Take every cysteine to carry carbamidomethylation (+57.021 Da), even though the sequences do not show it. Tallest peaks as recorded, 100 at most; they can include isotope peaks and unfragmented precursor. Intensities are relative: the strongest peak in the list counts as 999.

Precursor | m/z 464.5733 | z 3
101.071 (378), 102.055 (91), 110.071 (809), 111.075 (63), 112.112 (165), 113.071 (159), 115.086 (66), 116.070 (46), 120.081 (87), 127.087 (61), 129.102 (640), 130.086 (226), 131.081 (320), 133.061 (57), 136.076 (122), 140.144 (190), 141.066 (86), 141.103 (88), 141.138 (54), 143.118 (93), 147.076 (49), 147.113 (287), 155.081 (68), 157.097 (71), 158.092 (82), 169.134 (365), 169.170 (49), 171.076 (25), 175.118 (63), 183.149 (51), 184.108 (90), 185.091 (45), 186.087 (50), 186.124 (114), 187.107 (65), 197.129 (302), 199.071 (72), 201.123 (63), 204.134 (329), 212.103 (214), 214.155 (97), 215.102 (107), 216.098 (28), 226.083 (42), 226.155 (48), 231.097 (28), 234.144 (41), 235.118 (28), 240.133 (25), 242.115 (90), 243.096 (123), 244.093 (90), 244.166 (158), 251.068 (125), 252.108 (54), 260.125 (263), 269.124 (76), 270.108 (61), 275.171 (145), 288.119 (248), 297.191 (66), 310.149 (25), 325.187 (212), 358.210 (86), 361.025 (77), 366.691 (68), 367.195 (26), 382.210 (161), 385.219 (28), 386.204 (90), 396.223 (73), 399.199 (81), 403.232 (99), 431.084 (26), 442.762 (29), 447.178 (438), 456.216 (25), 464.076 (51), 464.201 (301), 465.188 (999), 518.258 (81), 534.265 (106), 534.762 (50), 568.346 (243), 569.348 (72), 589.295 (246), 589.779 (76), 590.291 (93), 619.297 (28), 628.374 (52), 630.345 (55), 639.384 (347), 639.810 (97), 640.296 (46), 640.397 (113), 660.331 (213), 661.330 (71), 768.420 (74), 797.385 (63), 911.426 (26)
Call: [+26.0157]-LGQGVNHAADQAGK
Confidence: good, 85%
Mods: an acetaldehyde adduct on the N-terminus
Calculated monoisotopic mass: 1390.6953 Da
Share of listed intensity explained: 42%
Cleavages seen: 12 of 13
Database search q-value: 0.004
Observed mass: 1390.698 Da
Residues the ladder does not order: L1-G2
Peak labels:
110.07: H immonium
129.10: y1-H2O
101.07: Q immonium
169.13: a2
204.13: y2
197.13: b2
147.11: y1
589.30: y6
130.09: y1-NH3
660.33: y7
325.19: b3
112.11: a1
382.21: b4
275.17: y3
186.12: y2-H2O
534.27: y11 2+
403.23: y4
386.20: y4-NH3
518.26: y5
399.20: y8 2+
589.78: y12-NH3 2+
661.33: y7 isotope
366.69: b7 2+
297.19: a3
187.11: y2-NH3
797.39: y8
111.08: H immonium isotope
385.22: y4-H2O
911.43: y9
367.20: b7 2+ isotope
456.22: y9 2+

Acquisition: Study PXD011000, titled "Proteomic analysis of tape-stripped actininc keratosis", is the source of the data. Source organism: Homo sapiens. The sample: material: skin stratum corneum (tape strip); clinical group: actinic keratosis lesion. Cleavage enzyme: trypsin. Peptides were fragmented with HCD and the spectra were recorded on Q Exactive.